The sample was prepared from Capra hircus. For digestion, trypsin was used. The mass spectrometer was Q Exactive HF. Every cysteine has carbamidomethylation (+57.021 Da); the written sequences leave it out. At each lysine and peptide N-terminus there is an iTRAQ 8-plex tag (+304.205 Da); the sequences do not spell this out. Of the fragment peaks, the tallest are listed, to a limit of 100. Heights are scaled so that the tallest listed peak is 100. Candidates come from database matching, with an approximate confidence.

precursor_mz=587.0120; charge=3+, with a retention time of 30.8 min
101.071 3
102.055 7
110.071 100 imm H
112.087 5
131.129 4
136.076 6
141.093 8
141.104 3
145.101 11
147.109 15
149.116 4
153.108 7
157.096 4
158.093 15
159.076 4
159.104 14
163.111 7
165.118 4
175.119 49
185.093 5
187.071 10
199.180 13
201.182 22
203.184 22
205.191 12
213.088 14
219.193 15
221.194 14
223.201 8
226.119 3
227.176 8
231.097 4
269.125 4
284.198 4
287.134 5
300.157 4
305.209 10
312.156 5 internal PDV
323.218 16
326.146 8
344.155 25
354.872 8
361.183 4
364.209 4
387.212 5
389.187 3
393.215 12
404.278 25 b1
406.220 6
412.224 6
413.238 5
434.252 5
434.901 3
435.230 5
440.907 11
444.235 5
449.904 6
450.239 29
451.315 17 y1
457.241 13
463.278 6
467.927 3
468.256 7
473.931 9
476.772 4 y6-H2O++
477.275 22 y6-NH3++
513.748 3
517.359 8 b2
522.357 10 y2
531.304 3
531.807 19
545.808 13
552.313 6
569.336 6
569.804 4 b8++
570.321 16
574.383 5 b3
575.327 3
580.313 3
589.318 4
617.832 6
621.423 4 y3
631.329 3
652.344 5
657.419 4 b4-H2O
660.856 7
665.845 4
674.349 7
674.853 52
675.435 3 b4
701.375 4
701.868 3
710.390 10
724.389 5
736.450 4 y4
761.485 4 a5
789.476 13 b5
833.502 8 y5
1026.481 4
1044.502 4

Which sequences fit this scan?
* VLGTNHPDVAK	99%

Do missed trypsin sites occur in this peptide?
No missed sites.

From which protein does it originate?
Kinesin light chain (A0A8C2S4X7), residues 342 to 352 (not unique: other genes encoding it, 2).

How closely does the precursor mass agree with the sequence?
Since the calculated m/z is 587.0156, the error works out to -6.1 ppm.